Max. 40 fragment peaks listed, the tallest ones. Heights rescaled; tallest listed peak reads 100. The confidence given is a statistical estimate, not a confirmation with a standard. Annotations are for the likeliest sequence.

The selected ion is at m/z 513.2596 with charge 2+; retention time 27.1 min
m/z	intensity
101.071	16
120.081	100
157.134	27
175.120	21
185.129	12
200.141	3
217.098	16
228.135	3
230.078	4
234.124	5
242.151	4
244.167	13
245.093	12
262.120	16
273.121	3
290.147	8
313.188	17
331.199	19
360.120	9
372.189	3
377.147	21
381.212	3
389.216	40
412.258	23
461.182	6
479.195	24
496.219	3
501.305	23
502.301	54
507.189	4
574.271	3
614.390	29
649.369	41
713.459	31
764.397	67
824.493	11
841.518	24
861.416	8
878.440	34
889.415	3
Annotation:
- 175.120: y(1) +R
- 290.147: y(2) +D
- 389.216: y(3) +V
- 502.301: y(4) +I
- 649.369: y(5) +F
- 764.397: y(6) +D
- 878.440: y(7) +N
- 262.120: b(2) +FN
- 377.147: b(3) +D
- 273.121: y(2)-NH3
- 372.189: y(3)-NH3
- 861.416: y(7)-NH3
- 245.093: b(2)-NH3
- 360.120: b(3)-NH3
- 507.189: b(4)-NH3
- 234.124: a(2)
- 230.078: int ND
- 120.081: imm(F)
Putative peptide: FNDFIVDR
Confidence: 99%
Other contenders: -
Mods: none
Theoretical neutral mass: 1024.4978 Da
Mass error: +6.7 ppm
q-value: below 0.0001
Protein's organism: Nitratidesulfovibrio vulgaris
Neutral mass: 1024.505 Da
Another precursor seems to contribute: ALQVLGISPK/2 at m/z 513.33, with b(2) 185.129, y(2) 244.167, b(3) 313.188, y(3) 331.199, b(4) 412.258, y(5) 501.305, y(6) 614.390, y(7) 713.459, y(8) 841.518

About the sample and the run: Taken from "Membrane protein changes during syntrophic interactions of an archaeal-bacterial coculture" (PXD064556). Species listed for the study: Nitratidesulfovibrio vulgaris str. Hildenborough and Methanococcus maripaludis S2. Experimental condition: material: whole cells; medium: CCMA medium, anaerobic, 37 °C; time: stationary phase. The proteins had been digested by trypsin. Instrument: Orbitrap Exploris 480; fragmentation: HCD.